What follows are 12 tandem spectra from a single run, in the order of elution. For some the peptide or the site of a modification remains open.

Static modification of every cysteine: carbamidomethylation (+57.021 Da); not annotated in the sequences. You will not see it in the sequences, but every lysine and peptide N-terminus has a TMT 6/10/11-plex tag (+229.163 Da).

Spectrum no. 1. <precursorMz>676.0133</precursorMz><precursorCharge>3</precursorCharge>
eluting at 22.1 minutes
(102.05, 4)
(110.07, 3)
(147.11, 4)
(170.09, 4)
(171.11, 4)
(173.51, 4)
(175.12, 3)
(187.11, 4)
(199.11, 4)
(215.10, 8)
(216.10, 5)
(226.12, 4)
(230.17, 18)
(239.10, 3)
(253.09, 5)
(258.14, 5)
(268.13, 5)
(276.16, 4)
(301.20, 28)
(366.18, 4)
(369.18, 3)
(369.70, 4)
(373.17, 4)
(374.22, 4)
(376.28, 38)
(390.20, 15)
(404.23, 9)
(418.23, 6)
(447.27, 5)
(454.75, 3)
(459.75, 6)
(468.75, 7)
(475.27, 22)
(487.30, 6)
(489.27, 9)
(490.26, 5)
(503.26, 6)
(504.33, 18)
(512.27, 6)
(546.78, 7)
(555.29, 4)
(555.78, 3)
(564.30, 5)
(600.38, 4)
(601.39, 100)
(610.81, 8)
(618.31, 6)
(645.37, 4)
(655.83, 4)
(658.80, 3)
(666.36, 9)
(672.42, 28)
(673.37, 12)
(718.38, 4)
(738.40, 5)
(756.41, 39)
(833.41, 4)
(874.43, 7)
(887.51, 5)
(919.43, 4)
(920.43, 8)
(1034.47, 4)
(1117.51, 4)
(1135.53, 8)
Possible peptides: {"GSTPTT(ph)PTSSQAPQK": 0.90}
Precursor error: -0.2 ppm
From protein: Nuclear pore complex protein Nup214 (NUP214, P35658)
Measured neutral mass: 2025.018 Da
Order taken from the database: G1-S2, P4-T5, T6-S9, S10-Q11
Peak identities: {"TP-CO internal": 171.11, "TP internal": 199.11, "SQ internal": 216.10, "PQ internal": 226.12, "tag ion": 230.17, "y3^2": 301.20, "PTSS internal": 373.17, "b2": 374.22, "y1": 376.28, "a3": 447.27, "b3": 475.27, "y2-NH3": 487.30, "y2": 504.33, "y3": 601.39, "a5": 645.37, "y4": 672.42, "b5": 673.37, "b6-H3PO4": 756.41, "y6": 887.51, "b8-H2O": 1034.47}

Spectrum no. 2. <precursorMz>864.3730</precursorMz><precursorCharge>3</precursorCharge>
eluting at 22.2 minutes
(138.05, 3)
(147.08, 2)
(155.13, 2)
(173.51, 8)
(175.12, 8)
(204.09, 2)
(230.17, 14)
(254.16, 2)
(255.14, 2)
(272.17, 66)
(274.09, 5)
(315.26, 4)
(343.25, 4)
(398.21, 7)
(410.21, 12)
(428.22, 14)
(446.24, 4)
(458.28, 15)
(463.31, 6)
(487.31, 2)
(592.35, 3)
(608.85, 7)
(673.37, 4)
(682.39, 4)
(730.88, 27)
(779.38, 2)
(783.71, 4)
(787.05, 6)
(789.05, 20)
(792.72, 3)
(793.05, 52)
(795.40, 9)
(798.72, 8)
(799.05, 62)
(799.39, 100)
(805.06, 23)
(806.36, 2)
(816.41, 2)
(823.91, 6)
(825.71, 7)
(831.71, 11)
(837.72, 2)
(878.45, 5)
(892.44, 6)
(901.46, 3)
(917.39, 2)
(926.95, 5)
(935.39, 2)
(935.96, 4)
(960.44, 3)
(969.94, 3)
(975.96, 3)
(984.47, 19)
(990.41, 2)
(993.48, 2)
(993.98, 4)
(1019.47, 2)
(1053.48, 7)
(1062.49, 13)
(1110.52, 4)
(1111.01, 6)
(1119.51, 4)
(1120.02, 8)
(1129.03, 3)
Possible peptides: {"IDASKNEEDEGHS(ph)N(deam)SS(ph)PR": 0.90}
Precursor error: -0.8 ppm
From protein: Heterogeneous nuclear ribonucleoprotein D0 (HNRNPD, Q14103)
Measured neutral mass: 2590.097 Da
Order taken from the database: A3-K5, N6-E7, S13-S16
Peak identities: {"y1": 175.12, "tag ion": 230.17, "y2-H2O": 254.16, "y2-NH3": 255.14, "y2": 272.17, "a1": 315.26, "b1": 343.25, "y4-H3PO4": 428.22, "b2": 458.28, "b5^2": 487.31, "b7^2": 608.85, "b8^2": 673.37, "b9^2": 730.88, "b10^2": 795.40, "b11^2": 823.91, "precursor-H3PO4^3": 831.71, "b12^2": 892.44, "b13-H3PO4^2": 926.95, "b14-H3PO4^2": 984.47}

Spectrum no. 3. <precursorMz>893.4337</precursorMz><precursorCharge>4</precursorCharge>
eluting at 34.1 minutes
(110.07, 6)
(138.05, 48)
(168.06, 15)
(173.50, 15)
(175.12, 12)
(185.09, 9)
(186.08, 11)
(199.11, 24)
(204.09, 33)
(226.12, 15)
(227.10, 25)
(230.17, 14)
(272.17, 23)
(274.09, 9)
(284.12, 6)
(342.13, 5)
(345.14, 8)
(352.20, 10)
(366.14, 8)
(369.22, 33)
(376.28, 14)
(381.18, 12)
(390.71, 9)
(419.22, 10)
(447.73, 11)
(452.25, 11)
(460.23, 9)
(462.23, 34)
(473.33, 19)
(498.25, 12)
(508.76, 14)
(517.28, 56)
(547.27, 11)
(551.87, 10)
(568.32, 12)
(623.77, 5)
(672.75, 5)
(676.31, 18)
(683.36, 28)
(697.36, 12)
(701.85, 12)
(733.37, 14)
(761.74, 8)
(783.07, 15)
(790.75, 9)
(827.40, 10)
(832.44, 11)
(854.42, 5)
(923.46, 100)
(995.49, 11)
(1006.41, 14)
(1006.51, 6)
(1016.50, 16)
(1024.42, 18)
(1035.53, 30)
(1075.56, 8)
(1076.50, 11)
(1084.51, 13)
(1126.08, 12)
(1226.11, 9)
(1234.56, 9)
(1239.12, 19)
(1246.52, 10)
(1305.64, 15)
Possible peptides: {"GTEPS(ph)PGGTPQ(deam)PSRPVSPAGPPEGVPEEAQPPR isolated at M+1": 0.90}
From protein: B-cell CLL/lymphoma 7 protein family member C (BCL7C, Q8WUZ0)
Measured neutral mass: 3569.706 Da (M+1 peak)
Order taken from the database: G1-E3, P4-T9, P10-Q11, P12-G20, P22-V25, P26-E27, A29-Q30
Peak identities: {"y1": 175.12, "PS internal": 185.09, "TP internal": 199.11, "QP internal": 226.12, "EP internal": 227.10, "tag ion": 230.17, "y2": 272.17, "PEG internal": 284.12, "y3-NH3": 352.20, "y3": 369.22, "GPPE internal": 381.18, "PVSPA internal": 452.25, "y8^2": 462.23, "b3": 517.28, "y5": 568.32, "b5-H3PO4": 683.36, "y6": 697.36, "y13^2": 701.85, "y8": 923.46, "b9-H3PO4": 995.49, "b20-H3PO4^2": 1035.53, "b20^2": 1084.51, "y22^2": 1126.08, "y24^2": 1239.12, "y12": 1305.64}

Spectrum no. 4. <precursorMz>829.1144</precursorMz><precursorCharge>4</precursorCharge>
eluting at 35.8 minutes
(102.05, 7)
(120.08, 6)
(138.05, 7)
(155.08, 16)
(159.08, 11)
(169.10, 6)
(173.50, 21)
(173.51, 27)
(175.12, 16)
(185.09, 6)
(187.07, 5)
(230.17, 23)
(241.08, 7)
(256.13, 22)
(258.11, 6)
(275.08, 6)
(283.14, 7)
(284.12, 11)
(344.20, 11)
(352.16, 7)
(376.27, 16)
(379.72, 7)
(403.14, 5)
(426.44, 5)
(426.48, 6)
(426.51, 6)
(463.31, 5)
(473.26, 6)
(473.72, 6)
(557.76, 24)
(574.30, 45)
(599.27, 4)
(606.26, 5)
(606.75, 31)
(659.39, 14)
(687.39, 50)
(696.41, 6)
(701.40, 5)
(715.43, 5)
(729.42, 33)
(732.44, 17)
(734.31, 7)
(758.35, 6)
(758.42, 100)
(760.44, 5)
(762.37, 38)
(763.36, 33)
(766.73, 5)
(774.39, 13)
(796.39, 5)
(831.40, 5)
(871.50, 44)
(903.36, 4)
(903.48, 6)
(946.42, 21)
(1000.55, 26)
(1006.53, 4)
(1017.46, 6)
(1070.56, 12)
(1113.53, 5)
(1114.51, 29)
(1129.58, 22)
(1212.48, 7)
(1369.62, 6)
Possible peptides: {"DQTIALEECNQEGEPGTPAN(deam)S(ph)PSSTSQR": 0.90}
Precursor error: -0.2 ppm
From protein: Immunoglobulin superfamily member 1 (IGSF1, Q8N6C5)
Measured neutral mass: 3312.428 Da
Order taken from the database: D1-Q2, C9-E14, P15-T17, P18-S21, P22-Q27
Peak identities: {"E immonium": 102.05, "PG internal": 155.08, "GT internal": 159.08, "PA internal": 169.10, "y1": 175.12, "PS internal": 185.09, "EG internal": 187.07, "tag ion": 230.17, "PGT internal": 256.13, "QE internal": 258.11, "CN internal": 275.08, "GEP internal": 284.12, "CNQ internal": 403.14, "b2": 473.26, "y9-H3PO4^2": 473.72, "y11-H3PO4^2": 557.76, "b3": 574.30, "y11^2": 606.75, "a4": 659.39, "b4": 687.39, "y14^2": 734.31, "b5": 758.42, "y7": 762.37, "y8-H3PO4": 831.40, "b6": 871.50, "y9-H3PO4": 946.42, "b7": 1000.55, "y10-H3PO4": 1017.46, "y11-H3PO4": 1114.51, "b8": 1129.58, "y11": 1212.48, "y14-H3PO4": 1369.62}

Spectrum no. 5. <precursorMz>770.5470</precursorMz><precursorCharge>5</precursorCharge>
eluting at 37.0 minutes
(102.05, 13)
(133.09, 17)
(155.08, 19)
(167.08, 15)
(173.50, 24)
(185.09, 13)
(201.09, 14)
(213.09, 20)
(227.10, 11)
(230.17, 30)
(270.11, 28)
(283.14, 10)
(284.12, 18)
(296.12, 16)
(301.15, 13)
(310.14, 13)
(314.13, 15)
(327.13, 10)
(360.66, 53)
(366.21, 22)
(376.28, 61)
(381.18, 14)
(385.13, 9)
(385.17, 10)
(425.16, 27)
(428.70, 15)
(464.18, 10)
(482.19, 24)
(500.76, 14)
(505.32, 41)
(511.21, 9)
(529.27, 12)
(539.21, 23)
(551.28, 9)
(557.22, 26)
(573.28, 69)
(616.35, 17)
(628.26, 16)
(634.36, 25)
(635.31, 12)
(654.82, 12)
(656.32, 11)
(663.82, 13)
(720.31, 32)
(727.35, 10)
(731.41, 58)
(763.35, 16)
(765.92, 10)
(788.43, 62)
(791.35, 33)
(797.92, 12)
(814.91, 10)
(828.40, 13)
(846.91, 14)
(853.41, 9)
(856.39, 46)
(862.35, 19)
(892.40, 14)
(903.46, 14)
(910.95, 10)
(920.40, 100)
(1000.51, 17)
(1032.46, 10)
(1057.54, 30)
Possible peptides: {"GGGGDM(ox)AEPSEAGDAPPDDGPPGELGPDGPDGPEEK isolated at M+1": 0.90}
From protein: U1 small nuclear ribonucleoprotein 70 kDa (SNRNP70, P08621)
Measured neutral mass: 3847.699 Da (M+1 peak)
Order taken from the database: G1-D5, P9-L25, P27-D28
Peak identities: {"E immonium": 102.05, "GP internal": 155.08, "PS-H2O internal": 167.08, "PS internal": 185.09, "AE internal": 201.09, "PD internal": 213.09, "EP internal": 227.10, "tag ion": 230.17, "DGP internal": 270.11, "DAP internal": 284.12, "EPS-H2O internal": 296.12, "PPD internal": 310.14, "EPS internal": 314.13, "GPDG internal": 327.13, "y4^2": 366.21, "y1": 376.28, "DAPP internal": 381.18, "PDDG internal": 385.13, "AEPS internal": 385.17, "PPDD internal": 425.16, "PPDDG internal": 482.19, "y7^2": 500.76, "y2": 505.32, "y8^2": 529.27, "PDGPDG internal": 539.21, "PPGELG internal": 551.28, "PSEAGD internal": 557.22, "b5": 573.28, "y3-H2O": 616.35, "y3": 634.36, "y10^2": 635.31, "y11-H2O^2": 654.82, "b6-CH4SO": 656.32, "y11^2": 663.82, "b6": 720.31, "b7-CH4SO": 727.35, "y4": 731.41, "a7": 763.35, "y5": 788.43, "b7": 791.35, "y15-NH3^2": 853.41, "b8-CH4SO": 856.39, "a8": 892.40, "y6": 903.46, "b8": 920.40, "y7": 1000.51, "y8": 1057.54}

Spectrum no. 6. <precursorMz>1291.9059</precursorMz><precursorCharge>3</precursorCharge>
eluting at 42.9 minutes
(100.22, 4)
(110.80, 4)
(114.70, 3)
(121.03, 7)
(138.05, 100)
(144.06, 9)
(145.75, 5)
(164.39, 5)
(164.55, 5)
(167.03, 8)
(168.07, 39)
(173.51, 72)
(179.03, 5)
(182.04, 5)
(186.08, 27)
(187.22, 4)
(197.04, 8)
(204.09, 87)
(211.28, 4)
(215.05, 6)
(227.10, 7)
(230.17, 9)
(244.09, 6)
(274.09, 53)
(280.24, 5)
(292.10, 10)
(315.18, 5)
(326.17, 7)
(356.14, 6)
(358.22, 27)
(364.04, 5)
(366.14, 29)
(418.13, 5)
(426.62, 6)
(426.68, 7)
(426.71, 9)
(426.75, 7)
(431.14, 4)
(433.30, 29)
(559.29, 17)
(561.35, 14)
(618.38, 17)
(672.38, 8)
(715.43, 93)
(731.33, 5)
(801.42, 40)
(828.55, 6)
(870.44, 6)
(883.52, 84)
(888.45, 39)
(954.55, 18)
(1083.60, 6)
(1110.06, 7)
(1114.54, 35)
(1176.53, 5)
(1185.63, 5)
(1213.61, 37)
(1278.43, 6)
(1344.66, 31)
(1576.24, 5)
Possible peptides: {"EAELESPEVMPEEEDEDDEDGGEEAPAPGGAGK isolated at M+1": 0.90}
From protein: SURP and G-patch domain-containing protein 2 (SUGP2, Q8IX01)
Measured neutral mass: 3872.696 Da (M+1 peak)
Order taken from the database: E1-E3, P7-E8, P11-E23, P26-A27, G30-A31, G32-K33
Peak identities: {"PE internal": 227.10, "tag ion": 230.17, "GGE internal": 244.09, "PEV internal": 326.17, "PEE internal": 356.14, "y6^2": 358.22, "y2": 433.30, "b3": 559.29, "y4": 561.35, "y5": 618.38, "b4": 672.38, "y6": 715.43, "b5": 801.42, "b6-H2O": 870.44, "y8": 883.52, "b6": 888.45, "y9": 954.55, "y10": 1083.60, "b8": 1114.54, "b9": 1213.61, "b10": 1344.66}

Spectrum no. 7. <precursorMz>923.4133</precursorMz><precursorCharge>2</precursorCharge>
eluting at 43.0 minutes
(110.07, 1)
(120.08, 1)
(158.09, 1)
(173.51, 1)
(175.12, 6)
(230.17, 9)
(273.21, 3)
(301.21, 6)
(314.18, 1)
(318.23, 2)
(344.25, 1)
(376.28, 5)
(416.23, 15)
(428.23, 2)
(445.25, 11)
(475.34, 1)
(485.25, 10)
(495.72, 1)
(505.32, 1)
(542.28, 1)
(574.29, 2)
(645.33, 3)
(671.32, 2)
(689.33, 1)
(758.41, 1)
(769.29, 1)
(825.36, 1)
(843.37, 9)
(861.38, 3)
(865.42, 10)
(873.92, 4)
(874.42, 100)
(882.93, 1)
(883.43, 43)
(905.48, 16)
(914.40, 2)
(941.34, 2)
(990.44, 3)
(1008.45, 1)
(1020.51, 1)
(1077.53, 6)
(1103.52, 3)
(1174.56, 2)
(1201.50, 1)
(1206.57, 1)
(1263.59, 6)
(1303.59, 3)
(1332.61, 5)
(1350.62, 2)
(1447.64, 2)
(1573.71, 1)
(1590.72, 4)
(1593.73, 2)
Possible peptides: {"ADS(ph)GEGDFLAEGGGVR": 0.99}
Precursor error: -1.3 ppm
From protein: Fibrinogen alpha chain (FGA, P02671)
Measured neutral mass: 1844.812 Da
Order taken from the database: G12-V15
Peak identities: {"F immonium": 120.08, "y1-NH3": 158.09, "y1": 175.12, "tag ion": 230.17, "a1": 273.21, "b1": 301.21, "y3-NH3": 314.18, "b2": 416.23, "y5-NH3": 428.23, "y5": 445.25, "b3-H3PO4": 485.25, "b4-H3PO4": 542.28, "y6": 574.29, "y7": 645.33, "b5-H3PO4": 671.32, "y8": 758.41, "b5": 769.29, "b7-H3PO4": 843.37, "precursor-H3PO4^2": 874.42, "y9": 905.48, "precursor-H2O^2": 914.40, "b7": 941.34, "b8-H3PO4": 990.44, "y10": 1020.51, "y11": 1077.53, "b9-H3PO4": 1103.52, "b10-H3PO4": 1174.56, "b9": 1201.50, "y12": 1206.57, "y13": 1263.59, "b11-H3PO4": 1303.59, "y14-H3PO4": 1332.61, "y15-H3PO4": 1447.64}

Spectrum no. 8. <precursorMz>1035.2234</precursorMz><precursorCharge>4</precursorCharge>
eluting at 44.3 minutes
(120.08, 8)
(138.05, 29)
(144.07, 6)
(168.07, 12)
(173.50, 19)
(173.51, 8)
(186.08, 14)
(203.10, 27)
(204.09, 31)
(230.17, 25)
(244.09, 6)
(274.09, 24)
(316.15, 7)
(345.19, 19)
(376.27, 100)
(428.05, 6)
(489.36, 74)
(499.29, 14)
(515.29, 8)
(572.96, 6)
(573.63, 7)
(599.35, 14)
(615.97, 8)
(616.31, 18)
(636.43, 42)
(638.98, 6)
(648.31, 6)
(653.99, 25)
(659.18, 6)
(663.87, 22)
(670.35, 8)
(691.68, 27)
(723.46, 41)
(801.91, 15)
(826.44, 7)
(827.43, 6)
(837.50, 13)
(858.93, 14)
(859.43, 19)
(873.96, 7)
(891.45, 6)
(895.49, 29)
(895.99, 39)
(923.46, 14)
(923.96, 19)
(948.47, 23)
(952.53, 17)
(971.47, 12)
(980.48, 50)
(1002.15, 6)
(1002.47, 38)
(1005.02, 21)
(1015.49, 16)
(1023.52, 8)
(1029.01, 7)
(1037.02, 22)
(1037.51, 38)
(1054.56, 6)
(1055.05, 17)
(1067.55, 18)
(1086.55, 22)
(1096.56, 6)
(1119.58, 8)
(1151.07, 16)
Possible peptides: {"SKEGHSLEM(ox)ENENLVEN(deam)GADS(ph)DEDDNSFLK isolated at M+1": 0.90}
From protein: LIM domain and actin-binding protein 1 (LIMA1, Q9UHB6)
Measured neutral mass: 4136.864 Da (M+1 peak)
Order taken from the database: S1-H5, S6-L7, M9-E10, N17-E23
Peak identities: {"F immonium": 120.08, "tag ion": 230.17, "EN internal": 244.09, "y1": 376.27, "y2": 489.36, "b5^2": 499.29, "b11^3": 572.96, "b7^2": 599.35, "b12^3": 615.97, "b12^3 isotope": 616.31, "y3": 636.43, "b13^3": 653.99, "b8^2": 663.87, "b14^3": 691.68, "y4": 723.46, "b10^2": 801.91, "y5": 837.50, "b11^2": 858.93, "b11^2 isotope": 859.43, "b12^2": 923.46, "b12^2 isotope": 923.96, "y6": 952.53, "b13-H2O^2": 971.47, "b13^2": 980.48, "b14^2": 1037.02, "b14^2 isotope": 1037.51, "y7": 1067.55, "b15^2": 1086.55, "b16^2": 1151.07}

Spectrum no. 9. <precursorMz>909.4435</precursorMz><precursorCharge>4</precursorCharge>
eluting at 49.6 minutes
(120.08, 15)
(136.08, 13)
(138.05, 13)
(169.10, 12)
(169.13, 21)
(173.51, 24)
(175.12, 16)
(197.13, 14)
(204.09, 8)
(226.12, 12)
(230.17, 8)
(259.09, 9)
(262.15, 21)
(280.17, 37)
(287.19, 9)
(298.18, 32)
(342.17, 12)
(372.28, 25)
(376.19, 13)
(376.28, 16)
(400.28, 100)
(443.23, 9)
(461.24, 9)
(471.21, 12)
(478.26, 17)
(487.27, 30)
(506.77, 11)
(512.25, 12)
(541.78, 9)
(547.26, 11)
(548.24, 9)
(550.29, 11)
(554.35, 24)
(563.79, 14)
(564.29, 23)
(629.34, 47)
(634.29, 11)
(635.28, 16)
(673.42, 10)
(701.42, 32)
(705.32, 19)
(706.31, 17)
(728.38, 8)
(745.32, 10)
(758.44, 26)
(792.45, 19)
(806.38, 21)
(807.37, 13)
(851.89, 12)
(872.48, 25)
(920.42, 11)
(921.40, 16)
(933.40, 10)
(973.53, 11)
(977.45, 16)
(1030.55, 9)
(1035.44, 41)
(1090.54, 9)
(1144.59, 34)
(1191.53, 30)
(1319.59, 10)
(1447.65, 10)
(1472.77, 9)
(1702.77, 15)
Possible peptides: {"GIPGFGNTGNISGAPVTYPSAGAQGVNN(deam)TASGNNSR": 0.40, "GIPGFGNTGNISGAPVTYPSAGAQGVN(deam)NTASGNNSR": 0.35, "GIPGFGNTGNISGAPVTYPSAGAQGVNNTASGN(deam)NSR": 0.20}
From protein: ATP-dependent RNA helicase DDX42 (DDX42, Q86XP3)
Measured neutral mass: 3633.745 Da
Peak identities (first sequence): {"F immonium": 120.08, "Y immonium": 136.08, "AP internal": 169.10, "PV-CO internal": 169.13, "y1": 175.12, "PV internal": 197.13, "GAP internal": 226.12, "tag ion": 230.17, "y2": 262.15, "PVT-H2O internal": 280.17, "b1": 287.19, "PVT internal": 298.18, "a2": 372.28, "y3": 376.19, "b2": 400.28, "PVTY internal": 461.24, "PSAGAQ internal": 512.25, "y5": 547.26, "b4": 554.35, "y6": 634.29, "a5": 673.42, "b5": 701.42, "y7": 705.32, "b6": 758.44, "y8": 806.38, "y18^2": 851.89, "b7": 872.48, "y9": 921.40, "b8": 973.53, "b9": 1030.55, "y10": 1035.44, "b10": 1144.59, "y12": 1191.53, "y13": 1319.59, "y15": 1447.65, "b14": 1472.77, "y18": 1702.77}

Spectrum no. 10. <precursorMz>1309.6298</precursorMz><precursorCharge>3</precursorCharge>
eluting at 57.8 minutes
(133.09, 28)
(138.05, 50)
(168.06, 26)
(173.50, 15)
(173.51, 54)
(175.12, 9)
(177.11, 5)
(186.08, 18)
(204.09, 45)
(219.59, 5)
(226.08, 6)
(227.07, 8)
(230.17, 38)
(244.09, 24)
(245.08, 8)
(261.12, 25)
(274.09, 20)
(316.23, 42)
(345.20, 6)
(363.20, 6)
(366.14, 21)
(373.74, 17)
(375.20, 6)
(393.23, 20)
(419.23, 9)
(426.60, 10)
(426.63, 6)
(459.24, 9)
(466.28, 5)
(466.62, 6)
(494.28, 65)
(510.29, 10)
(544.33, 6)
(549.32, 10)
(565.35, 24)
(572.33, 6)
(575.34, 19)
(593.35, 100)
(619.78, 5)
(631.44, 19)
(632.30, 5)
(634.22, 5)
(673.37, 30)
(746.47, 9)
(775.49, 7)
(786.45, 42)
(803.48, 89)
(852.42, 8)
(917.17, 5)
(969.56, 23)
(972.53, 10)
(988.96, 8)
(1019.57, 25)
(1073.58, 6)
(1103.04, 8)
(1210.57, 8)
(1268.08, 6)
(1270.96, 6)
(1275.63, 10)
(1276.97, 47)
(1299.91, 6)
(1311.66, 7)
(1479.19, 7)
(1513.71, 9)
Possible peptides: {"YTVPLPS(ph)PVQDSENLSGESGTFYEGTDDKVR isolated at M+1": 0.85}
From protein: Microtubule-associated protein 2 (MAP2, P11137)
Measured neutral mass: 3925.868 Da (M+1 peak)
Order taken from the database: P4-L5, P6-Q10, S12-L15, S16-E18, S19-E24, G25-D27, K29-V30
Peak identities: {"y1": 175.12, "tag ion": 230.17, "QD internal": 244.09, "y3^2": 316.23, "y4^2": 373.74, "b1": 393.23, "a2": 466.28, "b2": 494.28, "y7^2": 510.29, "a3": 565.35, "b3-H2O": 575.34, "b3": 593.35, "y3": 631.44, "y4": 746.47, "a5": 775.49, "b5": 803.48, "y13^2": 852.42, "b7-H3PO4": 969.56, "y16^2": 988.96, "y7": 1019.57, "y20^2": 1210.57, "y21^2": 1268.08}

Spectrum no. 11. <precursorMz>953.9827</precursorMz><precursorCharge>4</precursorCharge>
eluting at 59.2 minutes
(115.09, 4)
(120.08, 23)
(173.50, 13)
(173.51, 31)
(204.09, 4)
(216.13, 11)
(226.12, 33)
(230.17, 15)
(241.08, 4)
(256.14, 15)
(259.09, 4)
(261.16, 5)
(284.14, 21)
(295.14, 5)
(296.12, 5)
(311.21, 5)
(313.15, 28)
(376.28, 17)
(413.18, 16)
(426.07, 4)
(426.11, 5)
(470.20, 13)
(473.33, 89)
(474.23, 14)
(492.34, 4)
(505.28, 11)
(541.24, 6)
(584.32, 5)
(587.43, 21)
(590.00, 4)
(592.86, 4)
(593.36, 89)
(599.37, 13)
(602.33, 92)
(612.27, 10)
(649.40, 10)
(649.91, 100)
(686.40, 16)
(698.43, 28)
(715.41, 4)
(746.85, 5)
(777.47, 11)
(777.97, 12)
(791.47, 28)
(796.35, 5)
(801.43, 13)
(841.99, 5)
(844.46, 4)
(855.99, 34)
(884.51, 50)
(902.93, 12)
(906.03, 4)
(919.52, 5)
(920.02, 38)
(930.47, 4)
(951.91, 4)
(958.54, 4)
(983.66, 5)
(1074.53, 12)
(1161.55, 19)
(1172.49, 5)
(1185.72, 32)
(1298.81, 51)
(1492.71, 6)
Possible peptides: {"KPSLVSDLPWEGAAPQSPSFSGSEDSGS(ph)PK isolated at M+1": 0.98}
From protein: Beta-2-syntrophin (SNTB2, Q13425)
Measured neutral mass: 3811.902 Da (M+1 peak)
Order taken from the database: P2-V5, S6-D7, P15-S21, G22-S28
Peak identities: {"F immonium": 120.08, "PQ internal": 226.12, "tag ion": 230.17, "PW-CO internal": 256.14, "PW internal": 284.14, "PQS-H2O internal": 295.14, "PQS internal": 313.15, "y1": 376.28, "PWE internal": 413.18, "PWEG internal": 470.20, "y2": 473.33, "b5^2": 492.34, "PWEGA internal": 541.24, "b1": 587.43, "b7^2": 593.36, "y4-H3PO4": 599.37, "PWEGAA internal": 612.27, "b8^2": 649.91, "y5-H3PO4": 686.40, "b9^2": 698.43, "y13-H3PO4^2": 746.85, "b10^2": 791.47, "y6-H3PO4": 801.43, "b11^2": 855.99, "b12^2": 884.51, "y16-H3PO4^2": 902.93, "b13^2": 920.02, "y7-H3PO4": 930.47, "y16^2": 951.91, "b5": 983.66, "y9-H3PO4": 1074.53, "y10-H3PO4": 1161.55, "y9": 1172.49, "b7": 1185.72, "b8": 1298.81, "y13-H3PO4": 1492.71}

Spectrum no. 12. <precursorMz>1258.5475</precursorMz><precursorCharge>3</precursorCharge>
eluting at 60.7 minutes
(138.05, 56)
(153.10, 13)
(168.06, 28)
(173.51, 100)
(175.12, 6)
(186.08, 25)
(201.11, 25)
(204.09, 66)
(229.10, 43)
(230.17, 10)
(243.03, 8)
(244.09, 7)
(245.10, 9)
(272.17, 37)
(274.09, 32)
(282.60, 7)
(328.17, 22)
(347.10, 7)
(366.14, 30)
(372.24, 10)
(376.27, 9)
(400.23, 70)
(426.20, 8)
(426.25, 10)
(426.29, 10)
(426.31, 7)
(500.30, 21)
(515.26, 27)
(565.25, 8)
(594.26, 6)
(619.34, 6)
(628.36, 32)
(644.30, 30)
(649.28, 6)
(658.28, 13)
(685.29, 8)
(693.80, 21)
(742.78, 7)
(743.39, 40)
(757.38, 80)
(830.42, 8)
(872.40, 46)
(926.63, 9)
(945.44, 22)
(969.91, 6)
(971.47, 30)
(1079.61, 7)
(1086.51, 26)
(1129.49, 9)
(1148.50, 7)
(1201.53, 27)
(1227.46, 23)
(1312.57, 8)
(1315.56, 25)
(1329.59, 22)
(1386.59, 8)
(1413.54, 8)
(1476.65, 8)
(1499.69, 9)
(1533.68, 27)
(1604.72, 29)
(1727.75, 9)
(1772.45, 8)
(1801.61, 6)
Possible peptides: {"AAQQDSDS(ph)DGEALGGNPM(ox)VAGFQDDVDLEDQPR isolated at M+1": 0.80, "AAQQDSDS(ph)DGEALGGNP(ox)MVAGFQDDVDLEDQPR isolated at M+1": 0.20}
From protein: Rab-like protein 6 (RABL6, Q3YEC7)
Measured neutral mass: 3772.621 Da (M+1 peak)
Peak identities (first sequence): {"y1": 175.12, "tag ion": 230.17, "QD internal": 244.09, "PM(ox) internal": 245.10, "y2": 272.17, "b2": 372.24, "y3": 400.23, "b3": 500.30, "y4": 515.26, "b4": 628.36, "y5": 644.30, "b5": 743.39, "y6": 757.38, "b6": 830.42, "y7": 872.40, "b7": 945.44, "y8": 971.47, "y9": 1086.51, "b9-H3PO4": 1129.49, "y10": 1201.53, "b9": 1227.46, "y11-NH3": 1312.57, "b11-H3PO4": 1315.56, "y11": 1329.59, "b12-H3PO4": 1386.59, "b11": 1413.54, "y12": 1476.65, "b13-H3PO4": 1499.69, "y13": 1533.68, "y14": 1604.72, "b16-H3PO4": 1727.75}

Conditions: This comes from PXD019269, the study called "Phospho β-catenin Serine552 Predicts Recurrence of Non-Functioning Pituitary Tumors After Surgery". The sample analysed here came from Homo sapiens. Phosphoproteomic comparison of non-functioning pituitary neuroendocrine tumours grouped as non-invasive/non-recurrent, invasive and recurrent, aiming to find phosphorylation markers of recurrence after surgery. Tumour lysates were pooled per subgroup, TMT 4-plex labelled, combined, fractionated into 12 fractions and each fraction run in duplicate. Conditions of this sample: material: pituitary tumour tissue; clinical group: non-functioning pituitary tumour; extract: TiO2 phosphopeptide enrichment; tmt channels: non-invasive/non-recurrent (126), invasive (127, 129), recurrent (130); fraction: bRPLC fraction 11. Enzyme used for proteolysis: trypsin. Fragmentation was carried out by HCD, with LTQ Orbitrap as the instrument.